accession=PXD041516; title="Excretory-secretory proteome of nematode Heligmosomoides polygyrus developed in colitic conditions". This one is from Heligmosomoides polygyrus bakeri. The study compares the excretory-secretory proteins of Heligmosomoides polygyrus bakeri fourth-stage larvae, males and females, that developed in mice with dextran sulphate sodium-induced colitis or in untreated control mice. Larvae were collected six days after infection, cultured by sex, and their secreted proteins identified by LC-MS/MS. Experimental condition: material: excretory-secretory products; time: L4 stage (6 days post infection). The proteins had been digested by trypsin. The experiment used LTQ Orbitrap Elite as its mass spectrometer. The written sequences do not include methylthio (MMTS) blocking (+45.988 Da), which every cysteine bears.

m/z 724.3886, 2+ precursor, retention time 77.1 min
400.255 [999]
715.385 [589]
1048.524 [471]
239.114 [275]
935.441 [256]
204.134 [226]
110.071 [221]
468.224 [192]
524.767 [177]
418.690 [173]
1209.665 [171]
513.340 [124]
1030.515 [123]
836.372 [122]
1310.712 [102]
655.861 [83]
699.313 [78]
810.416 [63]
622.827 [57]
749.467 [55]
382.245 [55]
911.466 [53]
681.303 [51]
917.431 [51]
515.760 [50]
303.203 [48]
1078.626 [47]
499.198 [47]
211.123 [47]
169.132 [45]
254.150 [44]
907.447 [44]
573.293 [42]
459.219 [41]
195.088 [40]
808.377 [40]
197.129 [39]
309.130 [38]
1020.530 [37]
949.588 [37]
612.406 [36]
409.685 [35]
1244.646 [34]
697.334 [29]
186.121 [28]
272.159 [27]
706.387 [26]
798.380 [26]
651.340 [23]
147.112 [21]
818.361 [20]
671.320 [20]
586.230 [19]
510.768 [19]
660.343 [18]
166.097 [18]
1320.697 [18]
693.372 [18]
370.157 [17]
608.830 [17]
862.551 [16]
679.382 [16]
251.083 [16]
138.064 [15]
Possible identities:
1) HTMESLHVIPVGK [99%]
Modifications: none | Chemical formula: C64H106N18O18S | Calculated monoisotopic mass: 1446.7653 Da | Precursor mass error: -1.8 ppm | Intensity explained: 91% | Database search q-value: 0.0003
Labelled peaks: y1 (147.112); y2 (204.134); y3 (303.203); y4 (400.255); y5 (513.340); y6 (612.406); y7 (749.467); y8 (862.551); y9 (949.588); y10 (1078.626); y11 (1209.665); y12 (1310.712); y12²⁺ (655.861); b2 (239.114); b3 (370.157); b4 (499.198); b5 (586.230); b6 (699.313); b7 (836.372); b7²⁺ (418.690); b8 (935.441); b8²⁺ (468.224); b9 (1048.524); b9²⁺ (524.767); b10²⁺ (573.293); b11 (1244.646); b11²⁺ (622.827); b12²⁺ (651.340); y4-H2O (382.245); b6-H2O (681.303); b7-H2O (818.361); b7-H2O²⁺ (409.685); b8-H2O (917.431); b8-H2O²⁺ (459.219); b9-H2O (1030.515); b9-H2O²⁺ (515.760); a6 (671.320); a7 (808.377); a8 (907.447); a9 (1020.530); parent-H2O²⁺ (715.385); internal-PV-CO (169.132); internal-PV (197.129); internal-PVG (254.150); imm. H (110.071)